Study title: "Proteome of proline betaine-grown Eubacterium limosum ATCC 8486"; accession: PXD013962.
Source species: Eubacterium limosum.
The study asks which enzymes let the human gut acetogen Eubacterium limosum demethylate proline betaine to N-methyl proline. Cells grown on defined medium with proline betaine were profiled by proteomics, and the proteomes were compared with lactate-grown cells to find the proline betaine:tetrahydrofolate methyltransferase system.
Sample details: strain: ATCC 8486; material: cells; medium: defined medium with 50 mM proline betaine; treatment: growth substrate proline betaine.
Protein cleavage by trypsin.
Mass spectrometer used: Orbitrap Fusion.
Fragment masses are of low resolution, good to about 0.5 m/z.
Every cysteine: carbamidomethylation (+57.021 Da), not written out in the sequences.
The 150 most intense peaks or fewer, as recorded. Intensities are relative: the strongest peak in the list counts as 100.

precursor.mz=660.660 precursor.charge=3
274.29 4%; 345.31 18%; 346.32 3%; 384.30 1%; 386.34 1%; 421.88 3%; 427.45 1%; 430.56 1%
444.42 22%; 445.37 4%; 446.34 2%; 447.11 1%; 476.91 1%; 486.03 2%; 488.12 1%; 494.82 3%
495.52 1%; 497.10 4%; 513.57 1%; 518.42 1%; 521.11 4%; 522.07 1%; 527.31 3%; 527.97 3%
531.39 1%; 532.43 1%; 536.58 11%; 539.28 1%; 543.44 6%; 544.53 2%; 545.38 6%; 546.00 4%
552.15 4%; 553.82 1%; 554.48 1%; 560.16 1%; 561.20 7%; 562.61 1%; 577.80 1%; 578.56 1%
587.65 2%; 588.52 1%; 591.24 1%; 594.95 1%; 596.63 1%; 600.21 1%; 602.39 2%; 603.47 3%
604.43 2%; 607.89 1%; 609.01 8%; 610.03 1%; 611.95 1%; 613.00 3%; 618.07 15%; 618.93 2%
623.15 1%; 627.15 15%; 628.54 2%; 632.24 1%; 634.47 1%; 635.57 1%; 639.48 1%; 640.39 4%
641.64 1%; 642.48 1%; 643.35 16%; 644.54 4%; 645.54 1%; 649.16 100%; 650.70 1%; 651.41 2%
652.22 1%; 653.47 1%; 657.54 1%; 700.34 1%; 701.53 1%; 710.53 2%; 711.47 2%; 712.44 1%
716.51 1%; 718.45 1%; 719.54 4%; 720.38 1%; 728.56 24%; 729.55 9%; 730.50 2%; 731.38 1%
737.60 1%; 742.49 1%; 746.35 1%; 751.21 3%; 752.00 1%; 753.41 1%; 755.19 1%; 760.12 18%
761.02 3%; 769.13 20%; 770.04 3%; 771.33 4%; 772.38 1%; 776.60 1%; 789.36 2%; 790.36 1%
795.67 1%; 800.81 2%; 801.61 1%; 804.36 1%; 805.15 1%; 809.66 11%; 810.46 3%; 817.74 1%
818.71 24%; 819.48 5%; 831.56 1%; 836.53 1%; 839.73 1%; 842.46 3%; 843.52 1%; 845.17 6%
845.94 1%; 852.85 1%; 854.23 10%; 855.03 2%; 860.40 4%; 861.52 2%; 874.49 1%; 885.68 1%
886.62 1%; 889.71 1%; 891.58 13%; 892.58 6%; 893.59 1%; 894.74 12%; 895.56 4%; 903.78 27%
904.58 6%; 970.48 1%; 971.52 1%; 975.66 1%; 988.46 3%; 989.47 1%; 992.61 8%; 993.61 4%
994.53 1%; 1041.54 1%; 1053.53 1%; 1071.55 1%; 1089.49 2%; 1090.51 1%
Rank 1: EEKDSEAAQTYANVVAVR
Estimated confidence: 99%
Other candidates: nothing close
PTMs: none; Formula: C83H134N24O32; Theoretical neutral mass: 1978.9596 Da; Cleavages seen: 10 of 17; Precursor neutral mass: 1978.958 Da
Matched peaks:
- y2+, 274.29
- y3+, 345.31
- y4+, 444.42
- y4+ M+1, 445.37
- b9++, 494.82
- y9++, 497.10
- b10-H2O++, 536.58
- y5+, 543.44
- y5+ M+1, 544.53
- b10++, 545.38
- b11-H2O++ or y17+++, 618.07
- b11++, 627.15
- b13++, 719.54
- y7+, 728.56
- y7+ M+1, 729.55
- b14-H2O++, 760.12
- b14++, 769.13
- b7+, 789.36
- b7+ M+1, 790.36
- b15-H2O++, 809.66
- b15++, 818.71
- b8-H2O+, 842.46
- b8-H2O+ M+1, 843.52
- b16++, 854.23
- b8+, 860.40
- y8+, 891.58
- y8+ M+1, 892.58
- b17-H2O++, 894.74
- b17++, 903.78
- b9+, 988.46
- b9+ M+1, 989.47
- y9+, 992.61
- y9+ M+1, 993.61